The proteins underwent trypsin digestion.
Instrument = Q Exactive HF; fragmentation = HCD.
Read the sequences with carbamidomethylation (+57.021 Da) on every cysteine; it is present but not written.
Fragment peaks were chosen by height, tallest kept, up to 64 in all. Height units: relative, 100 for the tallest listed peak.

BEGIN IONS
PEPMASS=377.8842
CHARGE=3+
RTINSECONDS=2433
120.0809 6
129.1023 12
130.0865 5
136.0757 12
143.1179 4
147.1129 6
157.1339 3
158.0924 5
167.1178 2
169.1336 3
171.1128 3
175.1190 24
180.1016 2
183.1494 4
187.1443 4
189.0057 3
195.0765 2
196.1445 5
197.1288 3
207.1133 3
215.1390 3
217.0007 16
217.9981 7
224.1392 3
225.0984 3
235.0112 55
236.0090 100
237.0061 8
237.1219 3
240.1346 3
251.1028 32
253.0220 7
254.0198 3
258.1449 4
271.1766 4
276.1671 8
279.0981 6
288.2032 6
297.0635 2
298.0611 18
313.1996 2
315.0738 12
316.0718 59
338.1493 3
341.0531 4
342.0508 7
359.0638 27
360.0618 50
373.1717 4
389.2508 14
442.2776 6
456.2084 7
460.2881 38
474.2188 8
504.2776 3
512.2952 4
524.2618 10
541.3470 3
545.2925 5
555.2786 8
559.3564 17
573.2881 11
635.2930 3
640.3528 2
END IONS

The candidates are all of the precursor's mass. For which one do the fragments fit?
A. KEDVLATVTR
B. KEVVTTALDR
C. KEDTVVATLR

Answer C: KEDTVVATLR. b and y ion matches: 4 for A, 2 for B and 9 for C.

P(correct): 0.99
Matched peaks:
ion	m/z
y1-NH3	158.0924
y1	175.1190
b2-H2O	240.1346
b2	258.1449
y2-NH3	271.1766
y2	288.2032
b3	373.1717
y3	389.2508
y4-H2O	442.2776
b4-H2O	456.2084
y4	460.2881
b4	474.2188
y5-H2O	541.3470
a5	545.2925
b5-H2O	555.2786
y5	559.3564
b5	573.2881